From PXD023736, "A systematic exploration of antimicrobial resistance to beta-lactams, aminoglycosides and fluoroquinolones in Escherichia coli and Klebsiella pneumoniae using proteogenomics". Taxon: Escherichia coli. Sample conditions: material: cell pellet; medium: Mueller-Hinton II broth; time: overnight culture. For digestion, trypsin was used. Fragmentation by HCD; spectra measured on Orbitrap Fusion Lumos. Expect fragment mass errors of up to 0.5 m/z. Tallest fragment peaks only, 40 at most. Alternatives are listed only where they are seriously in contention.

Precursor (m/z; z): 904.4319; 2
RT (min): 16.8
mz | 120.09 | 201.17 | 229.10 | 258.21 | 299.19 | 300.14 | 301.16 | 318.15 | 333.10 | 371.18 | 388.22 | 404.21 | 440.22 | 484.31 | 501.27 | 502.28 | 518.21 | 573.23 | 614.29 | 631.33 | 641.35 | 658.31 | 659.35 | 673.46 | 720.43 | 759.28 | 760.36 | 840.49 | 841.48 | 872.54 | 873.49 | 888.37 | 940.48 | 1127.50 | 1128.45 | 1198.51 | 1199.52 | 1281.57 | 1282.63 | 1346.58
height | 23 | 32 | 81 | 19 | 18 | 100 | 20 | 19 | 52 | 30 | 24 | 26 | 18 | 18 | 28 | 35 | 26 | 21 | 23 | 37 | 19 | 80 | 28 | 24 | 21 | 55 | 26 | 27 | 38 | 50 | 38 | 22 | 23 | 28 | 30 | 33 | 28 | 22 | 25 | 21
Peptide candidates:
1) VEAVM(ox)AGM(ox)DITPEREK [0.90]
Mods: oxidation on M5 and oxidation on M8; Elemental formula: C74H126N20O28S2; Calculated monoisotopic mass: 1806.8492 Da; Intensity explained: 42%; Backbone bonds with an ion: 5 of 15; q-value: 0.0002; Order taken from the database: V1-E2, V4-D9, P12-K16
Fragment ions:
- y5+, 658.31
- y6+ +T, 759.28
- y7+ +I, 872.54
- b2+ +VE, 229.10
- b3+ +A, 300.14
- y2-H2O+, 258.21
- y5-NH3+, 641.35
- a2+, 201.17
- a4+, 371.18
- a5+, 518.21
- y5+ isotope, 659.35
- y6+ isotope, 760.36